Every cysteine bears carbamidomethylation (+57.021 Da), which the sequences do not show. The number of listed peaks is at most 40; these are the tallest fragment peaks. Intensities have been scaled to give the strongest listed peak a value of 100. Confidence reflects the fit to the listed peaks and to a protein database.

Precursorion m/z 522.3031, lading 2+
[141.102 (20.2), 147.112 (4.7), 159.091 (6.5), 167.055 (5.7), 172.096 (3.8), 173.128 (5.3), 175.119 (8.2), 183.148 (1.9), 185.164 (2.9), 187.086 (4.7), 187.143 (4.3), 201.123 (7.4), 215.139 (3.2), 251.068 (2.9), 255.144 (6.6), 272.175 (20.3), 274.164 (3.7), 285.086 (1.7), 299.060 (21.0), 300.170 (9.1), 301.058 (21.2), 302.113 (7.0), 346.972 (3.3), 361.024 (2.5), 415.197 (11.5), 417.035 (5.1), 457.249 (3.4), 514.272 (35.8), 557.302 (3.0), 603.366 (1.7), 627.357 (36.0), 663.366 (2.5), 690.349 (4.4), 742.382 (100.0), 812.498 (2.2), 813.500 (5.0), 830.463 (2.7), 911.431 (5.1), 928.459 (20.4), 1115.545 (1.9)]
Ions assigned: 147.112 y1+; 813.500 y8+; 415.197 b4+; 514.272 b5+; 627.357 b6+; 300.170 a3+
Hits: {"[Delta:H(2)C(2)]-GFPSVLRGGK": "90%"}
Precursor error: -0.7 ppm
Explained intensity: 24%
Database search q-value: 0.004
Stretches of unproven order: G1-F2, P3-S4, R7-G9

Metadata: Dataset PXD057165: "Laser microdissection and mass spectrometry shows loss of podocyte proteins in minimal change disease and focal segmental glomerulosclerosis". The sample was taken from Homo sapiens. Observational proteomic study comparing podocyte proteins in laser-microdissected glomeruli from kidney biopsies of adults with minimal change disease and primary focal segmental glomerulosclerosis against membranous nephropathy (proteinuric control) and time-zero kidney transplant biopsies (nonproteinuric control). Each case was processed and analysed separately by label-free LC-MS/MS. The sample: material: kidney glomeruli (laser-microdissected, FFPE biopsy); clinical group: control (time zero kidney transplant). Digestion of the proteins employed trypsin. The peptides were measured on Q Exactive.